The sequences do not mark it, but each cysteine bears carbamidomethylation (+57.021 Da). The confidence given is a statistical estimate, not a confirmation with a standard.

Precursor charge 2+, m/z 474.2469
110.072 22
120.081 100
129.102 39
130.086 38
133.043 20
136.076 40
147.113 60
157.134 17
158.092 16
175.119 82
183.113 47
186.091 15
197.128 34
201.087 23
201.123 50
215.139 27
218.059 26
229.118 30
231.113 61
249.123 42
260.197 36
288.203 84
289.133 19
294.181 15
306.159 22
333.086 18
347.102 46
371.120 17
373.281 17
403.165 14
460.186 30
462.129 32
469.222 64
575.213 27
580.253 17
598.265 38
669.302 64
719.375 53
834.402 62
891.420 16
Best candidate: LDGCELIK
Certainty: 0.99
Runners-up: none in contention
Mods: only the fixed ones
Molecular formula: C40H70N10O14S
Calculated monoisotopic mass: 946.4794 Da
Precursor error: -0.1 ppm
Bond coverage: 5 of 7
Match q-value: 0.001
Observed mass: 946.479 Da
Residues whose order the peaks leave open: G3-E5
Peak identities: 129.102: y1-H2O, 130.086: y1-NH3, 133.043: C(cam) immonium, 147.113: y1, 201.123: a2, 229.118: b2, 260.197: y2, 333.086: int. DGC, 347.102: int. GCE, 373.281: y3, 403.165: int. CEL, 460.186: int. GCEL, 462.129: int. DGCE, 575.213: b5, 719.375: y6, 834.402: y7

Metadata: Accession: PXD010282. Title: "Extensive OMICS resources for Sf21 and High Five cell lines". Organisms in this study: Spodoptera frugiperda and Trichoplusia ni. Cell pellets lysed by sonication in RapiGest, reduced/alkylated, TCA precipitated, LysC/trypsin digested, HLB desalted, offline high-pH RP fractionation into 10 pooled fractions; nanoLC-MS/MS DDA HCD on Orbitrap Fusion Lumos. Experimental condition: strain: Sf21; material: cells; extract: tryptic peptides, high pH reversed-phase prefractionated; method: MaxQuant Andromeda peak list, HCD FTMS. Digestion: trypsin. Peaks come from MaxQuant's processed lists, in which most multiply charged fragments are given as 1+.